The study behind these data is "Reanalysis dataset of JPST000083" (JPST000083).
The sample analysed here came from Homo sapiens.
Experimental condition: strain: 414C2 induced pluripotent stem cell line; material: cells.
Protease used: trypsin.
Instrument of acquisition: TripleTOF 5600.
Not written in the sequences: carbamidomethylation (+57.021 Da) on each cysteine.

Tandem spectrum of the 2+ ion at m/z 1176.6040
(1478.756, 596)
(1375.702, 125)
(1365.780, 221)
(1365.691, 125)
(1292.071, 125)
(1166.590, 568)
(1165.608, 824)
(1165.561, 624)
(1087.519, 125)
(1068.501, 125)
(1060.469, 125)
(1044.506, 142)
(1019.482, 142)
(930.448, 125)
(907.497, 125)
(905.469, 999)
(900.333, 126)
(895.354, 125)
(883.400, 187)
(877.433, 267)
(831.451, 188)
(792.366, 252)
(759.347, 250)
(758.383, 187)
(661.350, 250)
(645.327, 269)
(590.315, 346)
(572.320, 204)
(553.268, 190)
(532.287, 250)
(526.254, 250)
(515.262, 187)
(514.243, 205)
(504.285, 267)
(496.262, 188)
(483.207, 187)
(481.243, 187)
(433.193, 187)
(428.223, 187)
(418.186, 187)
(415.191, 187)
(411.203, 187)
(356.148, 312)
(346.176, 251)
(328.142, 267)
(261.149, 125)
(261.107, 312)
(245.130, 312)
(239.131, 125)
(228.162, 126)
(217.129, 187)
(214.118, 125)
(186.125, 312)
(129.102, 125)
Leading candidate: NVEPFTSVLSLPYPFASEINK
Est. probability: 0.90
Close rivals: nothing close
Modified residues: none; Chemical formula: C110H166N24O33; Calculated mass: 2351.2049 Da; Intensity explained: 27%; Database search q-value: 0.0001; Source protein: Large ribosomal subunit protein uL1m (MRPL1, Q9BYD6); Protein positions: 136-156; Protein's organism: Homo sapiens; Precursor neutral mass: 2351.193 Da
Labelled peaks:
  590.315 y5
  661.350 y6 +A
  905.469 y8 +PF
  1165.608 y10 +PY
  1365.691 y12 +SL
  214.118 b2 +NV
  129.102 y1-H2O
  186.125 a2
  346.176 int. PFT
  645.327 int. PFASEI